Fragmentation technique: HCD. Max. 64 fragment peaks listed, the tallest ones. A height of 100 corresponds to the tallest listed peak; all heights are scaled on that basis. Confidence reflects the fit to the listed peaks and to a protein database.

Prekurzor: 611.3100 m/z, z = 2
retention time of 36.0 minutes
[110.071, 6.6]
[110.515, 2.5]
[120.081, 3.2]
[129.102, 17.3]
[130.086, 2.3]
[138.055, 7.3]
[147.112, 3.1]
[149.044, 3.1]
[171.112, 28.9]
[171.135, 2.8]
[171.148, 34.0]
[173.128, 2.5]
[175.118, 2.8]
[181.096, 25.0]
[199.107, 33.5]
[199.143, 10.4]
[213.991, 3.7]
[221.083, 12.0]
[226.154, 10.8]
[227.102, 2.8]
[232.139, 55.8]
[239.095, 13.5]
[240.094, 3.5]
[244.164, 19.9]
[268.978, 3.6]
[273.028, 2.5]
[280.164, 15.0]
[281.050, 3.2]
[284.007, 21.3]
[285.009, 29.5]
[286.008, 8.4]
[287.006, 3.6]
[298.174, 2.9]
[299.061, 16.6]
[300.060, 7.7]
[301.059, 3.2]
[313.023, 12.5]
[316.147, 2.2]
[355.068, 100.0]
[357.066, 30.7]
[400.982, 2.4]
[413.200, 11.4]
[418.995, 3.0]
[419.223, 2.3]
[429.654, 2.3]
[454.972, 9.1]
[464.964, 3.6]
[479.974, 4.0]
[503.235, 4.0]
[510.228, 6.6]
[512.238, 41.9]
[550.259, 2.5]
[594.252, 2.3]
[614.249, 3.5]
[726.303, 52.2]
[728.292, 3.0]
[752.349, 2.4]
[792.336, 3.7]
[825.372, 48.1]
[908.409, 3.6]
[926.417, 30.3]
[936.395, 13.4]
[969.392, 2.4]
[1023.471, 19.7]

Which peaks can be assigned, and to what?
171.148 a2
175.118 y1
199.143 b2
232.139 y2
280.164 internal VPT-18
298.174 internal VPT
316.147 internal TVD
413.200 internal PTVD
503.235 y9-18^2
510.228 y4
512.238 y9^2
594.252 y5-17
726.303 y6
825.372 y7
908.409 y8-18
926.417 y8
1023.471 y9

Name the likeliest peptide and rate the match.
#1 VVPTVDTYDGR (prob. 90%)

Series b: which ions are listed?
b2.

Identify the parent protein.
Osteopontin (SPP1, P10451), residues 149 to 159.